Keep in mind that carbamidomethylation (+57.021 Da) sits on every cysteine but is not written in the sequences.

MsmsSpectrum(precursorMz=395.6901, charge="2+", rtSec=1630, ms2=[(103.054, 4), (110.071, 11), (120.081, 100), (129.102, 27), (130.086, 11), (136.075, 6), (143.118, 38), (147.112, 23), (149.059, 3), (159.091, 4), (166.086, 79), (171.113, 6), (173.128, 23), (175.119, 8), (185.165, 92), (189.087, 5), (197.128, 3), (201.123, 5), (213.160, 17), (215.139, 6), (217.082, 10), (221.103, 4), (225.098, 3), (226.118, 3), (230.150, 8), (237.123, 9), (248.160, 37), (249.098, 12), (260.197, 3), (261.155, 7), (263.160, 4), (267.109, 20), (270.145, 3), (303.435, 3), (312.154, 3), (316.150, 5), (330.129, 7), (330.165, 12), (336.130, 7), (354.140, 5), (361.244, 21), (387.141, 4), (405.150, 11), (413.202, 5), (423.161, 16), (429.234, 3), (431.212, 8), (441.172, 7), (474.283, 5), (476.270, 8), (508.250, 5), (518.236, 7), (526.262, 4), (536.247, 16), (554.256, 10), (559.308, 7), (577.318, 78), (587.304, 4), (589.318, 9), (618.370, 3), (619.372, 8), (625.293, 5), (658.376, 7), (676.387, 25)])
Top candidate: EHSSLAF
Chance of being right: 95%
Could also be: n/a
Precursor error: -0.1 ppm
Neutral mass: 789.366 Da
Cleavage: one end was not made by the enzyme
Fragment ions: 166.086 = y1, 237.123 = y2, 267.109 = b2, 354.140 = b3, 441.172 = b4, 554.256 = b5, 625.293 = b6, 249.098 = b2-18, 336.130 = b3-18, 423.161 = b4-18, 536.247 = b5-18, 526.262 = a5, 110.071 = H immonium, 120.081 = F immonium

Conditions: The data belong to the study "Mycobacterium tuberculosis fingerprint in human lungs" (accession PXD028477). Organisms in this study: Homo sapiens and Mycobacterium tuberculosis H37Rv. Conditions of this sample: material: exhaled breath condensate; extract: total protein, trypsin digest. The proteins had been digested by trypsin. Which instrument? Q Exactive HF-X.